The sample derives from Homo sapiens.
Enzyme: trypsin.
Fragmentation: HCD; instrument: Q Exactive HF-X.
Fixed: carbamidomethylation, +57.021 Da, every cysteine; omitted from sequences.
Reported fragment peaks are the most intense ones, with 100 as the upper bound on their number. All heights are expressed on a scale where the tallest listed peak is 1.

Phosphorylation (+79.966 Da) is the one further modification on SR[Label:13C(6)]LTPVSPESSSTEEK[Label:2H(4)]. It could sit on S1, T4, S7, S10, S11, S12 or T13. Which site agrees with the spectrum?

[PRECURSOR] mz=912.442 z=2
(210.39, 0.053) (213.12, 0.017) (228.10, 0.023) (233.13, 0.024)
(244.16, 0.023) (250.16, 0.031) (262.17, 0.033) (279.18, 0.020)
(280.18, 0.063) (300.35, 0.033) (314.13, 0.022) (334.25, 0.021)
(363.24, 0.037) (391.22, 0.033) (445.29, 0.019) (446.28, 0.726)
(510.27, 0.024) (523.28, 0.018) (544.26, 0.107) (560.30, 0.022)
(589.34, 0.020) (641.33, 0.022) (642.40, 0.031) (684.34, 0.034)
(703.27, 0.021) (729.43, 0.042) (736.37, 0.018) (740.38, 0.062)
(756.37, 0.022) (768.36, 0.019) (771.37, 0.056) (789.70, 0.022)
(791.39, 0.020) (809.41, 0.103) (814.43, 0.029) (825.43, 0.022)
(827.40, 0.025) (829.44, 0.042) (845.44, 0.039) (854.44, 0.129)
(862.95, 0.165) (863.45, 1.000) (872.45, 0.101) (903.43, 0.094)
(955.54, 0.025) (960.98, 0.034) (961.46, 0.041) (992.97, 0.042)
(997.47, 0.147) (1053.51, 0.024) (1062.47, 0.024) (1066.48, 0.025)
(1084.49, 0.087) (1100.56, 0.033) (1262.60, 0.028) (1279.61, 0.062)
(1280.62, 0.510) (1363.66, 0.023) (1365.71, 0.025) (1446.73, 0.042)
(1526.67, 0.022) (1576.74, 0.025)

There is a fit between b_2 at 250.16 and b_3 at 363.24 and T4, and none between b_2 at 250.16 and b_3 at 363.24 and S1. Localization to T4 is in line with b_4 at 544.26, y_10 at 1084.49 and y_12 at 1280.62; localization to S7 is not. The assignment to T4 agrees with b_4 at 544.26, y_9 at 997.47 and y_12 at 1280.62, while the assignment to S10 does not. Result: site T4, SR[Label:13C(6)]LT[Phospho]PVSPESSSTEEK[Label:2H(4)].

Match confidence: 99%
Fragment matches: b_2-NH3 at 233.13, b_2 at 250.16, y_2-H2O at 262.17, y_2 at 280.18, b_3 at 363.24, y_3-H2O at 391.22, b_4-H3PO4 at 446.28, y_4 at 510.27, b_4 at 544.26, b_6-H3PO4 at 642.40, y_6 at 684.34, b_7-H3PO4 at 729.43, b_6 at 740.38, y_7 at 771.37, b_7-H2O at 809.41, precursor-H3PO4(2+) at 863.45, precursor-H2O(2+) at 903.43, b_9-H3PO4 at 955.54, y_9 at 997.47, b_9 at 1053.51, y_10-H2O at 1066.48, y_10 at 1084.49, y_12-H2O at 1262.60, y_12 at 1280.62, y_13-H3PO4 at 1363.66, b_14-H3PO4 at 1446.73, b_14-H2O at 1526.67